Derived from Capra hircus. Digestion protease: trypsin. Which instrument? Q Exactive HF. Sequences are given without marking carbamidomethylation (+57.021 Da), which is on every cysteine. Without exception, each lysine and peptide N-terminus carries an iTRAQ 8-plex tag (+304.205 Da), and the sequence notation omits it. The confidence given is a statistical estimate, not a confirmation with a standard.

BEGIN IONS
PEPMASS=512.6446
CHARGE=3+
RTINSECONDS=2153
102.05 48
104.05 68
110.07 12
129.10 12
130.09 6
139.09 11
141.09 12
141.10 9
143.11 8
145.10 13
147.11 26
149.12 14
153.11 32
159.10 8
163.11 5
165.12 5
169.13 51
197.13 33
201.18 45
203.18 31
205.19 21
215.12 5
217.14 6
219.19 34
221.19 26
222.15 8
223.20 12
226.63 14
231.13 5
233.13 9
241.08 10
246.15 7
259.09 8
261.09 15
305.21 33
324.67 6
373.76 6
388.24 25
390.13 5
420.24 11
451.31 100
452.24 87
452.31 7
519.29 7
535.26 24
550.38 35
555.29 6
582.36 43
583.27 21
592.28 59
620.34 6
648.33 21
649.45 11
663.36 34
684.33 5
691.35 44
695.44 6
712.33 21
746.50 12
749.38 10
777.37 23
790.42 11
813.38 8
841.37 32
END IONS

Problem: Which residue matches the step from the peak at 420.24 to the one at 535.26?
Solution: With a residue mass of 115.03, asparagine (N) with deamidation matches the gap of 115.02.

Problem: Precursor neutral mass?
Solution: From (m/z − 1.00728) × 3 we get 1534.912 Da.

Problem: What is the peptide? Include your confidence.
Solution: DN[+0.9840]GVVPVVK, 99%

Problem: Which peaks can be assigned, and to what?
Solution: y(1) 451.31, y(2) 550.38, y(3) 649.45, y(4) 746.50, y(4)++ 373.76, b(1) 420.24, b(2) 535.26, b(3) 592.28, b(4) 691.35, b(5) 790.42, a(4) 663.36, cleaved tag 305.21